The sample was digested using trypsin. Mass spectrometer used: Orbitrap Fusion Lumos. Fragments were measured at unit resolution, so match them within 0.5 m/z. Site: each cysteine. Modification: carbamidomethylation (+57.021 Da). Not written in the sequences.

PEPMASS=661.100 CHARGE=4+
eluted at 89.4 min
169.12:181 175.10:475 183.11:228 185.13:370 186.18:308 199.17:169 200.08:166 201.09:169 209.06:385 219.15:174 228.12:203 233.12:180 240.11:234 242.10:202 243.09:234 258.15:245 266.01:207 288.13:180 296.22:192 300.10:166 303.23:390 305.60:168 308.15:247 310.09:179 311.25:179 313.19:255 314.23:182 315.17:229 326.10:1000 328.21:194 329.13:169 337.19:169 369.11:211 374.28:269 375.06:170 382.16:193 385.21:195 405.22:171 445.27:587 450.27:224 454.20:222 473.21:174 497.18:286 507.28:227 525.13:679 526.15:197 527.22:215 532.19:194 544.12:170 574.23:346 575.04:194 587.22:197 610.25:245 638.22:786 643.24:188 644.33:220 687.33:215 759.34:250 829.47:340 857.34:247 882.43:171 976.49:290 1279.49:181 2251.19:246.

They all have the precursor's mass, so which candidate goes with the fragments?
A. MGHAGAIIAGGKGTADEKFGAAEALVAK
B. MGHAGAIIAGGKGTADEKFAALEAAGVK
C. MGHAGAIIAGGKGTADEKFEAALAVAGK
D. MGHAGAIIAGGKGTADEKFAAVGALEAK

B, peptide MGHAGAIIAGGKGTADEKFAALEAAGVK. Matched fragment ions of the b and y series: 13 for A, 17 for B, 15 for C and 15 for D.

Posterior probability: 99%
Marked peaks: b4^2+ = 199.17 | y3 = 303.23 | b3-18 = 308.15 | b3 = 326.10 | a4 = 369.11 | y4 = 374.28 | y5 = 445.27 | b5 = 454.20 | a6 = 497.18 | b6 = 525.13 | b6 iso1 = 526.15 | y6 = 574.23 | a7 = 610.25 | b7 = 638.22 | y7 = 687.33 | y9 = 829.47 | y18^2+ = 882.43 | y10 = 976.49